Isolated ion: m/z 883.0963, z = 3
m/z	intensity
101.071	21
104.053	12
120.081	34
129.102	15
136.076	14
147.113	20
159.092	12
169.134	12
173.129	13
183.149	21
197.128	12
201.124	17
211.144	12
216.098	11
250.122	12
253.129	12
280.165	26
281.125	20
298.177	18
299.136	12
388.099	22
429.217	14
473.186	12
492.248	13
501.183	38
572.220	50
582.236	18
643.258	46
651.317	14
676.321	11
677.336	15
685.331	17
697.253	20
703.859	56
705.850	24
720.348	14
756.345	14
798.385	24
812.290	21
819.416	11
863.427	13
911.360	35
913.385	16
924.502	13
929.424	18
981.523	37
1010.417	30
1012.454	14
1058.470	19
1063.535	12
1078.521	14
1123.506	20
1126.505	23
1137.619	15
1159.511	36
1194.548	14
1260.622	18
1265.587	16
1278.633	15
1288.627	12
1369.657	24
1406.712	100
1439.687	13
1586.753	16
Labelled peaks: 147.113 = y1, 250.122 = y2, 651.317 = y6, 798.385 = y7, 929.424 = y8, 1058.470 = y9, 1159.511 = y10, 1369.657 = y12, 685.331 = y12²⁺, 201.124 = b2, 298.177 = b3, 1063.535 = b10, 1278.633 = b12, 129.102 = y1-H2O, 676.321 = y12-H2O²⁺, 280.165 = b3-H2O, 1260.622 = b12-H2O, 173.129 = a2, 101.071 = imm(Q), 104.053 = imm(M), 120.081 = imm(F)
Interpretation: ISPEDTHLAVSQPLTEMFTNSVCK
Probability correct: 90%
Modifications: none; Theoretical neutral mass: 2646.2669 Da; Mass error: +0.0 ppm; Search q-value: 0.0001; Source protein: Small glutamine-rich tetratricopeptide repeat-containing protein beta (Sgtb, Q8VD33); Residues: 45-68; Protein's organism: Mus musculus; Precursor neutral mass: 2646.267 Da; Residues whose order the peaks leave open: I1-S2, E4-V10, S11-Q12, P13-L14, T19-V22

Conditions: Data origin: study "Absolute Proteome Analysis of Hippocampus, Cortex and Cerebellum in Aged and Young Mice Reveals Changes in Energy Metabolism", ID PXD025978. In terms of species, the sample is from Mus musculus. Sample conditions: strain: C57BL/10J; extract: SDS lysate, MED FASP LysC and trypsin digest. Cleavage enzyme: trypsin. Spectra were recorded on Q Exactive HF using HCD fragmentation.